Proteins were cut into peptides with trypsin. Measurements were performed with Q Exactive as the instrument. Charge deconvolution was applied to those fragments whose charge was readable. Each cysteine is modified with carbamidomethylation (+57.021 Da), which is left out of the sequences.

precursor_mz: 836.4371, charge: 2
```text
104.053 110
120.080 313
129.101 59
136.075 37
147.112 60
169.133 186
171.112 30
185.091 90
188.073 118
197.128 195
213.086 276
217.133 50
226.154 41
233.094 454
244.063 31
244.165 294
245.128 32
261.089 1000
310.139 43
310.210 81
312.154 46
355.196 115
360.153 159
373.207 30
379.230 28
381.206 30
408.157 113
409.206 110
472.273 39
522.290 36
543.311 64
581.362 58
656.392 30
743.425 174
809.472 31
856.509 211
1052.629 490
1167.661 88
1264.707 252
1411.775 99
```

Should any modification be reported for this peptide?
No.

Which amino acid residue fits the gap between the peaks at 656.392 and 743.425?
A gap of 87.033 fits serine (S), residue mass 87.032.

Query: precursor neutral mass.
Subtract 1.00728 from the m/z and multiply the result by 2: 1670.860 Da.

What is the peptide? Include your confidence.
{"MEFPDPVISLAVEPK": "99%"}

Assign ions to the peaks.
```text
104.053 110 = imm(M)
120.080 313 = imm(F)
129.101 59 = y1-H2O
136.075 37 = unknown
147.112 60 = y1
169.133 186 = int PV-CO
171.112 30 = int AV
185.091 90 = int PD-CO
188.073 118 = unknown
197.128 195 = int PV
213.086 276 = int PD
217.133 50 = int FP-CO
226.154 41 = y2-H2O
233.094 454 = a2
244.063 31 = unknown
244.165 294 = y2
245.128 32 = int FP
261.089 1000 = b2
310.139 43 = int PDP
310.210 81 = int PVI
312.154 46 = int DPV
355.196 115 = y3-H2O
360.153 159 = int FPD
373.207 30 = y3
379.230 28 = unknown
381.206 30 = unknown
408.157 113 = b3
409.206 110 = int PDPV
472.273 39 = y4
522.290 36 = int PDPVI
543.311 64 = y5
581.362 58 = int PVISLA
656.392 30 = y6
743.425 174 = y7
809.472 31 = unknown
856.509 211 = y8
1052.629 490 = y10
1167.661 88 = y11
1264.707 252 = y12
1411.775 99 = y13
```

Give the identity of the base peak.
The identity of the m/z 261.089 peak is b2: the first 2 residues (ME), charge 1+.

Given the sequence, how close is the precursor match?
The deviation from the calculated m/z of 836.4367 is +0.4 ppm.

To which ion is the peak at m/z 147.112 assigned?
The peak at m/z 147.112 is assigned to y1, which represents the last residue (K), charge 1+.

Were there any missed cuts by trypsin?
None present.